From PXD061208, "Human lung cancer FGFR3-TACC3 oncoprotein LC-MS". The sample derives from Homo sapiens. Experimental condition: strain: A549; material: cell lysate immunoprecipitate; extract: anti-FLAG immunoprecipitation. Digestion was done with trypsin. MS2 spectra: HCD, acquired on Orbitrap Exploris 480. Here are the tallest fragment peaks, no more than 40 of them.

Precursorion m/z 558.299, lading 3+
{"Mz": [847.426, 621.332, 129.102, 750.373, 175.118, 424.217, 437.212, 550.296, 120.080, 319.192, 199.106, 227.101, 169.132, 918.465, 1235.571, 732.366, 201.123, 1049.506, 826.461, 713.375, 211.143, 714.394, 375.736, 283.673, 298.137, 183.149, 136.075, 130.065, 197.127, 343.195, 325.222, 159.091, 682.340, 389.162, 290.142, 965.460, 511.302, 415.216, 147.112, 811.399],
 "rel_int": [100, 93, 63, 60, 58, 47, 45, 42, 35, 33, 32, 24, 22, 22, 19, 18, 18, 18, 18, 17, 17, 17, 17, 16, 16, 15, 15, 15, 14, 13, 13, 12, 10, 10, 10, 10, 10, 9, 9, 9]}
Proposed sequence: LPVKWMAPEALFDR
Certainty: 99%
Chemical formula: C79H121N19O19S
Matched intensity: 78%
Neutral mass: 1671.875 Da
Residues the ladder does not order: L1-P2
Annotated peaks: y1 at 175.118 | y2 at 290.142 | y3 at 437.212 | y4 at 550.296 | y5 at 621.332 | y6 at 750.373 | y7 at 847.426 | y7^2+ at 424.217 | y8 at 918.465 | y9 at 1049.506 | y10 at 1235.571 | y11^2+ at 682.340 | b2 at 211.143 | b7 at 826.461 | y6-H2O at 732.366 | y7-H2O^2+ at 415.216 | a2 at 183.149 | PV-CO internal at 169.132 | PV internal at 197.127 | PE-CO internal at 199.106 | PE internal at 227.101 | APE internal at 298.137 | PVK internal at 325.222 | WMA internal at 389.162 | PVKW internal at 511.302 | PVKWMA internal at 713.375 | F immonium at 120.080 | W immonium at 159.091